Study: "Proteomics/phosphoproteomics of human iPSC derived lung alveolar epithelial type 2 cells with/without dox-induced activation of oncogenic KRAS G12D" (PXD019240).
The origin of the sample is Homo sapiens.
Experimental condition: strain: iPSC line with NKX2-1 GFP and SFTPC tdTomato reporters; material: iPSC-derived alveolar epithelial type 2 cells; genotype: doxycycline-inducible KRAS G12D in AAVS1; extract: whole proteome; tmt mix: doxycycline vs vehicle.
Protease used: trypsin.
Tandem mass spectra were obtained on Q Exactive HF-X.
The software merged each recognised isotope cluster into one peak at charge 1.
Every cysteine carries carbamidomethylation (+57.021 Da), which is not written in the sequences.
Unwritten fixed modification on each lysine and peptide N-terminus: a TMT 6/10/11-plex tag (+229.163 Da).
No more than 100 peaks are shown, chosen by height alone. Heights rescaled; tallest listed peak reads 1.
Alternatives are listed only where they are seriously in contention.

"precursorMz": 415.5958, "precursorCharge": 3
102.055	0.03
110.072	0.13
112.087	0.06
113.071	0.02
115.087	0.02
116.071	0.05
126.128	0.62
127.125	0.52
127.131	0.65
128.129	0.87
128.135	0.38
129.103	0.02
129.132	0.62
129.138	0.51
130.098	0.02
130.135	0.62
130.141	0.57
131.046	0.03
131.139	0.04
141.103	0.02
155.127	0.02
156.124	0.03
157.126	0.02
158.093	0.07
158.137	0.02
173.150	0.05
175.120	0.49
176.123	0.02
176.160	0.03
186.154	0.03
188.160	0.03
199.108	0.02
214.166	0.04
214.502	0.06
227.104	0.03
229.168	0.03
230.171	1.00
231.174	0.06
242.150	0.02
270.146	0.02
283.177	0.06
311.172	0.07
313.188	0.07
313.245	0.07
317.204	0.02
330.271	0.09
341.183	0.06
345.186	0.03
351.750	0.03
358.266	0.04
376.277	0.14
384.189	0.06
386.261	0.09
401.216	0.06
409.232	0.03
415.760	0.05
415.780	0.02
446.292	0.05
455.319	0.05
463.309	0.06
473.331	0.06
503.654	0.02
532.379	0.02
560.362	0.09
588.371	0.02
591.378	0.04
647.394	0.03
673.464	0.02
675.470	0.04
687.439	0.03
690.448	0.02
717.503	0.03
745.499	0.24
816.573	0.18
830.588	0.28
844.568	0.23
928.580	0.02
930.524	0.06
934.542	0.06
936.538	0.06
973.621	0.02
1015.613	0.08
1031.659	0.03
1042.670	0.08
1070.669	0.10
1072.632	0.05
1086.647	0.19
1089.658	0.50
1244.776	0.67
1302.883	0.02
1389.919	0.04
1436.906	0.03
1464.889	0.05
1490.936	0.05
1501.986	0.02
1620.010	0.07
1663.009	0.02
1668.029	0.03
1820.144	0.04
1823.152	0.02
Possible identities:
1) SAKVPER - high
Mods: only the fixed ones; Calculated monoisotopic mass: 1243.7654 Da; Intensity explained: 69%; Backbone bonds with an ion: 4 of 6; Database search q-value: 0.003; Measured neutral mass: 1243.766 Da; Order not fixed by the main ion series: A2-K3, P5-E6
Ion assignments: {"102.055": "imm E", "112.087": "imm R-NH3", "126.128": "reporter", "127.125": "reporter", "127.131": "reporter", "128.129": "reporter", "128.135": "reporter", "129.132": "reporter", "129.138": "reporter", "130.135": "reporter", "130.141": "reporter", "131.139": "reporter", "158.093": "y(1)-NH3", "175.120": "y(1)", "176.123": "y(1) M+1", "230.171": "whole tag", "231.174": "whole tag M+1", "317.204": "b(1)", "384.189": "y(3)-NH3", "401.216": "y(3)", "717.503": "a(3)", "745.499": "b(3)", "816.573": "a(4)", "844.568": "b(4)", "928.580": "y(6)", "1042.670": "a(6)", "1070.669": "b(6)", "1244.776": "precursor"}